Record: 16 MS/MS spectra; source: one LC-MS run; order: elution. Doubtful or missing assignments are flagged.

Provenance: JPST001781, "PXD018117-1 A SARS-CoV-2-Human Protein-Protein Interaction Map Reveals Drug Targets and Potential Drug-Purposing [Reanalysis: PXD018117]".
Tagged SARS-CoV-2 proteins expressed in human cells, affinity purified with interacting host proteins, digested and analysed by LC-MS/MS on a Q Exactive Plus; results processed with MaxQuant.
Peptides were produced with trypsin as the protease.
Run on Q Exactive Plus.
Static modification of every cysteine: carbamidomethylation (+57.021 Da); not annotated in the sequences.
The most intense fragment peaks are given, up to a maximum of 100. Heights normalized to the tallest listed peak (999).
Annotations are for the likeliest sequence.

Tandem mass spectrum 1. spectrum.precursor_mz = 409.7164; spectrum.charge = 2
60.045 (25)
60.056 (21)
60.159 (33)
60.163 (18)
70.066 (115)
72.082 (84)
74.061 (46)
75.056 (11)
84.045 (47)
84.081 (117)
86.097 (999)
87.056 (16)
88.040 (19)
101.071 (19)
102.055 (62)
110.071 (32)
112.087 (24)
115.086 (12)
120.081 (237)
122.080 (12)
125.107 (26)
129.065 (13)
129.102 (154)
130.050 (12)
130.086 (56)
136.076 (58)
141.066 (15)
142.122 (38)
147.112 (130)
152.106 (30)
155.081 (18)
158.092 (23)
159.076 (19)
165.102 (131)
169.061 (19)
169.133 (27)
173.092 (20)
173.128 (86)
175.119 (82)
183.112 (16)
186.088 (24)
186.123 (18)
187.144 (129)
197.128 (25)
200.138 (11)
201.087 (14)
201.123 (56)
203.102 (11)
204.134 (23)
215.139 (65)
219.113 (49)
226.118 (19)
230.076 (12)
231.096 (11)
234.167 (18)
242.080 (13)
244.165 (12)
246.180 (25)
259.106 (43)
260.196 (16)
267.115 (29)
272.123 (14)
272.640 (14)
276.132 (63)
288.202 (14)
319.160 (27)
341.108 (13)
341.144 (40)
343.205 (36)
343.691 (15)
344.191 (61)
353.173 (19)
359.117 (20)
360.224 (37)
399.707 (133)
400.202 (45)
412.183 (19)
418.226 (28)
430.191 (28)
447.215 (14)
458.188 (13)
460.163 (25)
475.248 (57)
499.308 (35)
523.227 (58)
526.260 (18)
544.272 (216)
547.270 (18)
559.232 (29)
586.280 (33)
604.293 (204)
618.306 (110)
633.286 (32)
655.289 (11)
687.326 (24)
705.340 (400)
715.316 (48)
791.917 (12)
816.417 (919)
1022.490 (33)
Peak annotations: y1 +K at 147.112 | y2 +V at 246.180 | y3 +N at 360.224 | y4 +D at 475.248 | y5 +E at 604.293 | y6 +T at 705.340 | y6 2+ at 353.173 | b2 +LT at 215.139 | y1-H2O at 129.102 | y1-NH3 at 130.086 | y5-H2O at 586.280 | y6-H2O at 687.326 | b2-H2O at 197.128 | b6-NH3 at 655.289 | a2 at 187.144 | EDN-H2O internal at 341.108 | EDN internal at 359.117 | EDNV internal at 458.188 | TEDN internal at 460.163 | V immonium at 72.082 | T immonium at 74.061 | E-H2O immonium at 84.045 | K-NH3 immonium at 84.081 | L/I immonium at 86.097 | N immonium at 87.056 | D immonium at 88.040 | E immonium at 102.055
Call: LTEDNVK [0.95]
Calculated monoisotopic mass: 817.4181 Da | Error: +0.1 ppm | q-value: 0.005 | Measured neutral mass: 817.418 Da

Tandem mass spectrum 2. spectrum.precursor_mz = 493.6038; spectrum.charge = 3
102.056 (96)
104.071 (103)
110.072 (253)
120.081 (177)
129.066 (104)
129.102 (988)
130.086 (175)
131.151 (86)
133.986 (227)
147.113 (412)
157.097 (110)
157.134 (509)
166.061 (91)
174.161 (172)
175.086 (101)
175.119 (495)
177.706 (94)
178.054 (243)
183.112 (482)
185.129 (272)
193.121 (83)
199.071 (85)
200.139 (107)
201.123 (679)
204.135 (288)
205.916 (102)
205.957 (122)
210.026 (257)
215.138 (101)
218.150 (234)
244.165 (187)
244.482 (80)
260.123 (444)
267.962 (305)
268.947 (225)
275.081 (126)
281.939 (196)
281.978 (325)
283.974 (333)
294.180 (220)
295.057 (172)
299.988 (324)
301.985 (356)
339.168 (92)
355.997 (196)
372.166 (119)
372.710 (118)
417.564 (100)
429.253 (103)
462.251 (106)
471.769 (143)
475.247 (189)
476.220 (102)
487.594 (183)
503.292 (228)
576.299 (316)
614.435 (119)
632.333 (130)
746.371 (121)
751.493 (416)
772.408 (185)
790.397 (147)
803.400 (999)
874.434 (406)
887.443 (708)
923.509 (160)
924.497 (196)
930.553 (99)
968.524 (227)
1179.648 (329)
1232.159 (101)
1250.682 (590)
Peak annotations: y1 +K at 147.113 | y2 +G at 204.135 | y5 +AAE at 475.247 | y6 +T at 576.299 | y9 2+ +PHI at 462.251 | y12 +GAK at 1179.648 | y13 +A at 1250.682 | y13 3+ at 417.564 | y1-H2O at 129.102 | y1-NH3 at 130.086 | b4-H2O at 339.168 | b8-H2O at 772.408 | a1 at 102.056 | a2 at 201.123 | precursor-H2O 3+ at 487.594 | H immonium at 110.072
Call: EVAGAKPHITAAEGK [0.95]
Calculated monoisotopic mass: 1477.7889 Da | Error: +0.5 ppm | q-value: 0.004 | Measured neutral mass: 1477.790 Da

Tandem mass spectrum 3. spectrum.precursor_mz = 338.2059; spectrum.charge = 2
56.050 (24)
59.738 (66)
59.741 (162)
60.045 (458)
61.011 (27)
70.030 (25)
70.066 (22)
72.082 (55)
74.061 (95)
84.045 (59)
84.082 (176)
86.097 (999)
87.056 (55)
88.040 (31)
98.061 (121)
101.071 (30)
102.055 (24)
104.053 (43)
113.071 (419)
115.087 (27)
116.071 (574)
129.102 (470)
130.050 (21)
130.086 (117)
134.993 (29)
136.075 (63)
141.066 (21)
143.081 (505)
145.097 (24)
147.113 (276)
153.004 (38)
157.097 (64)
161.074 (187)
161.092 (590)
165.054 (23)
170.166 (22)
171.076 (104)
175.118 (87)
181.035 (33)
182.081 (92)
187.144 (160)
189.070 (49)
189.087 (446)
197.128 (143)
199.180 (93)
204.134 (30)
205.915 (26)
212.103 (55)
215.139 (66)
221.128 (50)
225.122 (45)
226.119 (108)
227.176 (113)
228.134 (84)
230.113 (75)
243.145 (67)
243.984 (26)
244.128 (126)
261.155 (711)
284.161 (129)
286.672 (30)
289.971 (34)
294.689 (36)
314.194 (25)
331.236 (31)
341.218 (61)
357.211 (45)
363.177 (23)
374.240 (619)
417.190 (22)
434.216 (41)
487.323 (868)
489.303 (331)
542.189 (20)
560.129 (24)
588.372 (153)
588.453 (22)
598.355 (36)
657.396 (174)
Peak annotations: y1 +K at 147.113 | y2 +G at 204.134 | y4 +AV at 374.240 | y5 +L at 487.323 | y6 +T at 588.372 | y6 2+ at 294.689 | b2 +ST at 189.087 | y1-H2O at 129.102 | y1-NH3 at 130.086 | y4-NH3 at 357.211 | b2-H2O at 171.076 | b3-H2O at 284.161 | a1 at 60.045 | a2 at 161.092 | VG internal at 157.097 | TL-CO internal at 187.144 | TL-H2O internal at 197.128 | TL internal at 215.139 | AVG internal at 228.134 | LAVG internal at 341.218 | V immonium at 72.082 | T immonium at 74.061 | K-NH3 immonium at 84.082 | L/I immonium at 86.097
Call: STLAVGK [0.80]
Measured neutral mass: 674.397 Da

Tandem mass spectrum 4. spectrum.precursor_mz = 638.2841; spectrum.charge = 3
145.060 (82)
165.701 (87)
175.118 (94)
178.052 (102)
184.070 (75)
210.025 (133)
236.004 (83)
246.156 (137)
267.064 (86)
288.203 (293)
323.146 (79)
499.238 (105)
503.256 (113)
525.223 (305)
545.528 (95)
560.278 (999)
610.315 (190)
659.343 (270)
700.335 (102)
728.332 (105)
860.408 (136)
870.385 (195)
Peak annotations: nothing assigned
Call: no peptide assigned
Measured neutral mass: 1911.830 Da

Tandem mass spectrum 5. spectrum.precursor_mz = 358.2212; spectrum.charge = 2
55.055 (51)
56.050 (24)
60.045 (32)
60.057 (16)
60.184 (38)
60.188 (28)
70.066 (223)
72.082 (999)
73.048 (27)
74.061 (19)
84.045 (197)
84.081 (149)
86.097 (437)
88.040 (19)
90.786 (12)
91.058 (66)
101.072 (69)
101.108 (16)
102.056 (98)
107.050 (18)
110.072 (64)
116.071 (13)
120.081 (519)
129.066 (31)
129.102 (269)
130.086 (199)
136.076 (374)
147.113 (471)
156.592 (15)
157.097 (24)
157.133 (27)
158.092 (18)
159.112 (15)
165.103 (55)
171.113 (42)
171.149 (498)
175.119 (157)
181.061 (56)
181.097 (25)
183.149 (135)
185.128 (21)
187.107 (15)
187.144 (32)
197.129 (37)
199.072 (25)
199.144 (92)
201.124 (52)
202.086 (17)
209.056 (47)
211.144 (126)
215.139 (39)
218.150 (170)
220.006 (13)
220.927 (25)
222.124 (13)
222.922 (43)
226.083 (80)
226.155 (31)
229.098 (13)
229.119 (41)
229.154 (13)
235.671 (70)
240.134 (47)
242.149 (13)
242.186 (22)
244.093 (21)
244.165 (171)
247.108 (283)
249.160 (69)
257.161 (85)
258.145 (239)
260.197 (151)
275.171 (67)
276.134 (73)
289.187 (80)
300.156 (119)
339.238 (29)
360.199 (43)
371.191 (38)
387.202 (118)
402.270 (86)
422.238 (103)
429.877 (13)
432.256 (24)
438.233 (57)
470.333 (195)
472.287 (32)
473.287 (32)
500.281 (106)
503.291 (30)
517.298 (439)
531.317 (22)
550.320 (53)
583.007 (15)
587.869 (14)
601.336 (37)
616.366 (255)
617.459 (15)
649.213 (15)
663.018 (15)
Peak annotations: y1 +K at 147.113 | y2 +A at 218.150 | y3 +A at 289.187 | y4 +L at 402.270 | y5 +D at 517.298 | y6 +V at 616.366 | b2 +VV at 199.144 | y1-H2O at 129.102 | y1-NH3 at 130.086 | y2-NH3 at 201.124 | a2 at 171.149 | DLA internal at 300.156 | DLAA internal at 371.191 | V immonium at 72.082 | K-NH3 immonium at 84.081 | L/I immonium at 86.097 | D immonium at 88.040 | K immonium at 101.108
Call: VVDLAAK [0.95]
Calculated monoisotopic mass: 714.4276 Da | Error: +0.4 ppm | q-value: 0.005 | Measured neutral mass: 714.428 Da

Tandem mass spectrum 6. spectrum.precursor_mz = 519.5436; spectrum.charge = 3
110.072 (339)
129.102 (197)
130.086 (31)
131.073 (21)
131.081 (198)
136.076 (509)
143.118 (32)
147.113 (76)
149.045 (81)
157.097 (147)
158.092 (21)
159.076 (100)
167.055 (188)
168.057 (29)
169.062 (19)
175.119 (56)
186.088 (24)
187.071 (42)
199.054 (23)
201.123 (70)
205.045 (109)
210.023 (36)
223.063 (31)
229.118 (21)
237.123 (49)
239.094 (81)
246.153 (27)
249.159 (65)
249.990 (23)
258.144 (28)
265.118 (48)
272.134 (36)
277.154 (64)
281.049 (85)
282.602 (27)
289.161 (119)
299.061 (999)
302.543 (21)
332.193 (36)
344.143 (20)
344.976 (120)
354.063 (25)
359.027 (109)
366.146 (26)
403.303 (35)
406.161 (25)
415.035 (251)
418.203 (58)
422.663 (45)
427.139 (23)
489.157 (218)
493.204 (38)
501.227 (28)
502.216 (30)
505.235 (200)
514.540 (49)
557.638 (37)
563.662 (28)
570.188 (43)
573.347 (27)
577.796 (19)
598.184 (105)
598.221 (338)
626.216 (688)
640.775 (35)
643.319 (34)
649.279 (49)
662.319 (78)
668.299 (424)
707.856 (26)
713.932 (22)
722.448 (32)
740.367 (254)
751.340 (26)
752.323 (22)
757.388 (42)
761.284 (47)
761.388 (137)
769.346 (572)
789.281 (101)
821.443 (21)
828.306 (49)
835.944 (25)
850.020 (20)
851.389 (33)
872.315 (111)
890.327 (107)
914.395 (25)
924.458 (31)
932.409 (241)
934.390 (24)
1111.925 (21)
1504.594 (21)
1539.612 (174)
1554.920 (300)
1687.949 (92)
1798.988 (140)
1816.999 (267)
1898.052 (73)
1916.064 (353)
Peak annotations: nothing assigned
Call: unknown
Measured neutral mass: 1555.609 Da

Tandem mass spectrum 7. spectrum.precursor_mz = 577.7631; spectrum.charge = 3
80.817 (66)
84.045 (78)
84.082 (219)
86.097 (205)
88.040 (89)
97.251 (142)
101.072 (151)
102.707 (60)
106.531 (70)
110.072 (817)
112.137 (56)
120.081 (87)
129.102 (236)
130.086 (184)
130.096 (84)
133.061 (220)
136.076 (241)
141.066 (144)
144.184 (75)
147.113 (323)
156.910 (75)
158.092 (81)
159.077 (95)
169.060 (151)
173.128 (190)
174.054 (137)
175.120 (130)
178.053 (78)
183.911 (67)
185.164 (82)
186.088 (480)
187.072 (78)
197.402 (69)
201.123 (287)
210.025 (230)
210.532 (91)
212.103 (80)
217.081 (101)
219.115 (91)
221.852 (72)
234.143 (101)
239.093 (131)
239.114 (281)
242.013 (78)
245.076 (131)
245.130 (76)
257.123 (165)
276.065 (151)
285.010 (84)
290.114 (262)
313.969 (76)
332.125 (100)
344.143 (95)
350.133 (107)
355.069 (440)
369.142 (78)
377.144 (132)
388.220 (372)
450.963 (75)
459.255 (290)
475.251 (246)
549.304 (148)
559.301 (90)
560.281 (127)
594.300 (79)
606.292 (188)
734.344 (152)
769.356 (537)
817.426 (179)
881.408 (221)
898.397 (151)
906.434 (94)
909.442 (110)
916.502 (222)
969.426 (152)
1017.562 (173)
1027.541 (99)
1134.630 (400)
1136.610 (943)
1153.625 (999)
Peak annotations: nothing assigned
Call: unidentified
Measured neutral mass: 1730.267 Da

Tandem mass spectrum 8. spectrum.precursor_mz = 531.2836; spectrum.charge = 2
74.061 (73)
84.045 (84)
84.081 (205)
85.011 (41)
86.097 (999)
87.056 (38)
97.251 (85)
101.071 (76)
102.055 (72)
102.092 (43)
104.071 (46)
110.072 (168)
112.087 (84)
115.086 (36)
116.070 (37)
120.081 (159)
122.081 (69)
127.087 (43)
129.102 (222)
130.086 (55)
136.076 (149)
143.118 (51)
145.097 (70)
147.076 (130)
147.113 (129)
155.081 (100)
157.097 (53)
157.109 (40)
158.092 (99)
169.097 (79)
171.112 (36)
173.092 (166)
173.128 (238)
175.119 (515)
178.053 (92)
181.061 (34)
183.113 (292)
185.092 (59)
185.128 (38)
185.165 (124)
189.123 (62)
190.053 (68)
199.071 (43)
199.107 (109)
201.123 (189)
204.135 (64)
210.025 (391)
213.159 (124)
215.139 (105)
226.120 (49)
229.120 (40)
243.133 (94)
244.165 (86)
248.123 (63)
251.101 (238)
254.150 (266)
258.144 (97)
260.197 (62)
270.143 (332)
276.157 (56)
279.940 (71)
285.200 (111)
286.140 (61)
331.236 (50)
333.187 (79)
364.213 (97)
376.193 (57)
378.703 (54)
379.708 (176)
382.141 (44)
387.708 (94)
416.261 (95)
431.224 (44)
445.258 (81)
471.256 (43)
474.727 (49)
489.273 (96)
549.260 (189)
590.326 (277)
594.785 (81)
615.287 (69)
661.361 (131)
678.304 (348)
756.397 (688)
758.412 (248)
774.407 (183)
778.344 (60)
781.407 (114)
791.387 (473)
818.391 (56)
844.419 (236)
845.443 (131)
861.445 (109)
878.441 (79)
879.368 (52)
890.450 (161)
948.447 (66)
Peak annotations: y1 +K at 147.113 | y2 +P at 244.165 | y7 at 774.407 | y7 2+ at 387.708 | y8 +S at 861.445 | y8 2+ at 431.224 | b2 +IS at 201.123 | b8 at 818.391 | y1-H2O at 129.102 | y1-NH3 at 130.086 | y5-H2O at 471.256 | y7-H2O at 756.397 | y7-H2O 2+ at 378.703 | y8-NH3 at 844.419 | b2-H2O at 183.113 | b3-H2O at 270.143 | a2 at 173.128 | T immonium at 74.061 | E-H2O immonium at 84.045 | K-NH3 immonium at 84.081 | L/I immonium at 86.097 | E immonium at 102.055 | R-NH3 immonium at 112.087
Call: ISSERSGTPK [0.45]
Measured neutral mass: 1060.553 Da

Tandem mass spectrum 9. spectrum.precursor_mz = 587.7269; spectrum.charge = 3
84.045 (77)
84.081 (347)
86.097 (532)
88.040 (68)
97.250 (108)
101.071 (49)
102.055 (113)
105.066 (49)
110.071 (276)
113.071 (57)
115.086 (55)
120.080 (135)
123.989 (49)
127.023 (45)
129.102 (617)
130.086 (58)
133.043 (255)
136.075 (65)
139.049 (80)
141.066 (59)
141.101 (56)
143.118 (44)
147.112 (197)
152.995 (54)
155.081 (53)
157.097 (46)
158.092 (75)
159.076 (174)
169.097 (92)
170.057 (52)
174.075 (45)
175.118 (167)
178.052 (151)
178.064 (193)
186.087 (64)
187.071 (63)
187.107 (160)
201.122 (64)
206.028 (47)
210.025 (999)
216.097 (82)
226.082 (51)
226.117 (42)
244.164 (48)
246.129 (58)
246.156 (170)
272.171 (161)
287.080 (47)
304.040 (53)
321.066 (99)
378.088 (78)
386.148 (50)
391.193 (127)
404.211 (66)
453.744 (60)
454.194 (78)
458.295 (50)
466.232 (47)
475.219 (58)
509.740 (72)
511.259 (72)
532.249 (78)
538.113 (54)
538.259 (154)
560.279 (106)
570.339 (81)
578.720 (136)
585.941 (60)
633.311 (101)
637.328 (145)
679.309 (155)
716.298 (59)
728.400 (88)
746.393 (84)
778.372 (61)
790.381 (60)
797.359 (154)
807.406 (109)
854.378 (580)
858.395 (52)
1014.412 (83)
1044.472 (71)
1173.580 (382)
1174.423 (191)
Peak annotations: nothing assigned
Call: unknown
Measured neutral mass: 1760.159 Da
Several fragments fit a peptide of similar m/z: CCGCVFSER (2+), giving y1 at 175.118 | b2 at 321.066 | b3 at 378.088 | y3 at 391.193 | y4 at 538.259 | y5 at 637.328 | y6 at 797.359 | y7 at 854.378 | y8 at 1014.412

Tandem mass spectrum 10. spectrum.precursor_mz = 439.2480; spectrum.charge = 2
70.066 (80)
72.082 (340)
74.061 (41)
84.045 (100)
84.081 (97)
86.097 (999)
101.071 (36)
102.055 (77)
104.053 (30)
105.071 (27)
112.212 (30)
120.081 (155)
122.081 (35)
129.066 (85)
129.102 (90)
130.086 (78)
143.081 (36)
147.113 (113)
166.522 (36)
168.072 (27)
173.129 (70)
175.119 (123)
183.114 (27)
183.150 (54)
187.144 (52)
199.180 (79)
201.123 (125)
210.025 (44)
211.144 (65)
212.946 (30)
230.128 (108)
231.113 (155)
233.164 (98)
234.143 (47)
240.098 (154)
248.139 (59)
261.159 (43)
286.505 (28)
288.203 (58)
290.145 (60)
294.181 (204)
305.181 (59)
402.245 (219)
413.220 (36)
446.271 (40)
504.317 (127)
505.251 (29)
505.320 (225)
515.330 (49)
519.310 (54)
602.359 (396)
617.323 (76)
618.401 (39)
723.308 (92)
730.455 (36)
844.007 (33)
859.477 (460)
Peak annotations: y1 +R at 175.119 | y2 +L at 288.203 | y3 +N at 402.245 | y4 +L at 515.330 | y5 +S at 602.359 | a1 at 101.071 | a2 at 248.139 | Q-NH3 immonium at 84.045 | L/I immonium at 86.097 | F immonium at 120.081
Call: QFSLNLR [0.85]
Calculated monoisotopic mass: 876.4818 Da | Error: -0.3 ppm | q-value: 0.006 | Measured neutral mass: 876.481 Da

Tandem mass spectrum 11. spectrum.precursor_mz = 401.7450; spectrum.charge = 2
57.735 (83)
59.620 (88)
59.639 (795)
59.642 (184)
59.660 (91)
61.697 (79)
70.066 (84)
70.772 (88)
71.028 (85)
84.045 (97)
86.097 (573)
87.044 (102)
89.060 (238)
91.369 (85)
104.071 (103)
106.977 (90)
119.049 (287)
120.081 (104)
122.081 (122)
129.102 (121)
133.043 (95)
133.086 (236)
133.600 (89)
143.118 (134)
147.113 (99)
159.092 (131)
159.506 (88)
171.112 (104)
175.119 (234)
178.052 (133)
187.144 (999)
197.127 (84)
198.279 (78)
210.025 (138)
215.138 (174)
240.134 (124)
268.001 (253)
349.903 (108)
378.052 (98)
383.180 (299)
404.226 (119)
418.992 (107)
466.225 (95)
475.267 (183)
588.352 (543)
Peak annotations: nothing assigned
Call: unassigned
Measured neutral mass: 801.475 Da

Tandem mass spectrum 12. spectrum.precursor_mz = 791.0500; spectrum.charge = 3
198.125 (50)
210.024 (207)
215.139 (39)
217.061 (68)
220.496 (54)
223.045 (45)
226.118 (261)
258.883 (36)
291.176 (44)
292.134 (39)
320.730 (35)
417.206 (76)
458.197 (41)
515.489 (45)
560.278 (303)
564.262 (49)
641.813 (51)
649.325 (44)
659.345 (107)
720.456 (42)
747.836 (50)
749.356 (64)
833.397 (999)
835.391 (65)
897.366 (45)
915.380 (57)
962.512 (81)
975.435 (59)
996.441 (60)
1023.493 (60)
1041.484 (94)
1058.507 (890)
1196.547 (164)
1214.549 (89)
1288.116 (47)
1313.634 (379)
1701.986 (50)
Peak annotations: y6 at 649.325 | y8 +PS at 833.397 | y8 2+ at 417.206 | y10 +PQ at 1058.507 | b7 at 915.380 | b7 2+ at 458.197 | b10 +VSL at 1214.549 | b11 +V at 1313.634 | y10-NH3 at 1041.484 | b7-H2O at 897.366 | b8-H2O at 996.441 | b10-H2O at 1196.547 | PQ-CO internal at 198.125 | PQ internal at 226.118
Call: ENFCNIHVSLVPQPSSTGEQK [0.90]
Calculated monoisotopic mass: 2370.1274 Da | Error: +0.3 ppm | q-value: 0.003 | Measured neutral mass: 2370.128 Da

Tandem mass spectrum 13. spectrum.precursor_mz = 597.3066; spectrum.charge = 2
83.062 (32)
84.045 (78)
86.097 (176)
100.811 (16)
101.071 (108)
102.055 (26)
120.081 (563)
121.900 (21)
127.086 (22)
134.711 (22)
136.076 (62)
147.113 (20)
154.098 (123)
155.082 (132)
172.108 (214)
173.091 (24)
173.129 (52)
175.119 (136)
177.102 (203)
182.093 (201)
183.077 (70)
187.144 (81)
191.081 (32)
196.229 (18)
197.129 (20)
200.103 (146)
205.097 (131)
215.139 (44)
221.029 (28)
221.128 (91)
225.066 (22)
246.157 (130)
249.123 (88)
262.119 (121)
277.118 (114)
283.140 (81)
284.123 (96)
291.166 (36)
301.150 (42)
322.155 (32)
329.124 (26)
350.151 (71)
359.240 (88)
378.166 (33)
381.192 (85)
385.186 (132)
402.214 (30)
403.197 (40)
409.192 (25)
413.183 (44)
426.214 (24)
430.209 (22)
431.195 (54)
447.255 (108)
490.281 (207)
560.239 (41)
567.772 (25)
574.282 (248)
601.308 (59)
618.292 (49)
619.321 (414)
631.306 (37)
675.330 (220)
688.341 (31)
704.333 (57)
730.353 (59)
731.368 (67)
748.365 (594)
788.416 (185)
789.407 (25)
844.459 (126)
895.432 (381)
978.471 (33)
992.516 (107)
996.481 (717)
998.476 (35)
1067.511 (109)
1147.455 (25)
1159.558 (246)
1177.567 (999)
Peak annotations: y1 +R at 175.119 | y4 +GNG at 403.197 | y6 +TN at 618.292 | y7 +I at 731.368 | y8 +L at 844.459 | b2 +YW at 350.151 | a2 at 322.155 | L/I immonium at 86.097 | Y immonium at 136.076
Call: YWLITNGNGR [0.50]
Measured neutral mass: 1192.599 Da
Probable second peptide in the scan: QATFEEMIAR (2+), giving b2 at 200.103 | y2 at 246.157 | b3 at 301.150 | y3 at 359.240 | y4 at 490.281 | y5 at 619.321 | y6 at 748.365 | y7 at 895.432 | y8 at 996.481 | y9 at 1067.511

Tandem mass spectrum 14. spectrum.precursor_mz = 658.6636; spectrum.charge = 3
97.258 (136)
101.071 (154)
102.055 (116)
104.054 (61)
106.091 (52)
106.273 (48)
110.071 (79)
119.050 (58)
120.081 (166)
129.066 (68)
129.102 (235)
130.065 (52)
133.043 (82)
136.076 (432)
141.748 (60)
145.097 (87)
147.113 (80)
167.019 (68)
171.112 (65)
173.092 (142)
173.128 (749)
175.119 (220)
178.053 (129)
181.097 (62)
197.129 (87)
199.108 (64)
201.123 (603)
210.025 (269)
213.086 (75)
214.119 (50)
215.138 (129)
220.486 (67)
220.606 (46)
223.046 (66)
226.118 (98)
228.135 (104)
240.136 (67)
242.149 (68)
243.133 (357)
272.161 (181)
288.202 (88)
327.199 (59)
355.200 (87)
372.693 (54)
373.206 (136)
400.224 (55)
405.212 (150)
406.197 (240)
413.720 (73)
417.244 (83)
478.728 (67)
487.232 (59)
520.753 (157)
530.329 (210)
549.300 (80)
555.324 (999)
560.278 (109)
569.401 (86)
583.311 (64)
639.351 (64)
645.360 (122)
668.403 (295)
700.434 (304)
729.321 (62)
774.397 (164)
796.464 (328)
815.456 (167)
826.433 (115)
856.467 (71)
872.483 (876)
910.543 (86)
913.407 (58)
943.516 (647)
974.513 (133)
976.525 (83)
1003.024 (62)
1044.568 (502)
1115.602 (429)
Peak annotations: nothing assigned
Call: none found
Measured neutral mass: 1972.969 Da

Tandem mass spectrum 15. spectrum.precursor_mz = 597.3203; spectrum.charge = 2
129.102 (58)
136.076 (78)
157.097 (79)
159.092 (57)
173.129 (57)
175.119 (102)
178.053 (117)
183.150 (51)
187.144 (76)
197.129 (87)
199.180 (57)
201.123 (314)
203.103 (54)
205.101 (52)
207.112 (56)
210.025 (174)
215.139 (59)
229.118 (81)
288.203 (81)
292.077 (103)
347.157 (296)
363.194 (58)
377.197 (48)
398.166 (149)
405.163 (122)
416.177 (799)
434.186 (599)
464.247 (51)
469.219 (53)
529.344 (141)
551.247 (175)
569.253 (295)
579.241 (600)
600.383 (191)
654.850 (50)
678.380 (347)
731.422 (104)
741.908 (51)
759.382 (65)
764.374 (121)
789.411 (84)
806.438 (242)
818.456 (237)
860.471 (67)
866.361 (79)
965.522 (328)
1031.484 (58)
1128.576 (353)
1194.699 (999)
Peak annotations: y1 +R at 175.119 | y5 at 529.344 | y6 +A at 600.383 | y7 +M at 731.422 | y8 +S at 818.456 | y9 +F at 965.522 | b2 +EV at 229.118 | a2 at 201.123
Call: EVFSMAGVVVR [0.95]
Calculated monoisotopic mass: 1192.6274 Da | Error: -1.2 ppm | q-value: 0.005 | Measured neutral mass: 1192.626 Da

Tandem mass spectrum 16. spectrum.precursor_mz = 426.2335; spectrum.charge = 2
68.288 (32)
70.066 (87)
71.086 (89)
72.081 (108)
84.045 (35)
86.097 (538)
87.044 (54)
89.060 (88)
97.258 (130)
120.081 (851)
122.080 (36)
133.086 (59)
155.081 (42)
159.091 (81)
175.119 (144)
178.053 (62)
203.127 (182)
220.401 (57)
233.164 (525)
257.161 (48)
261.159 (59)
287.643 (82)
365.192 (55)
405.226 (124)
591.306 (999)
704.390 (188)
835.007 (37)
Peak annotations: nothing assigned
Call: none found
Measured neutral mass: 850.452 Da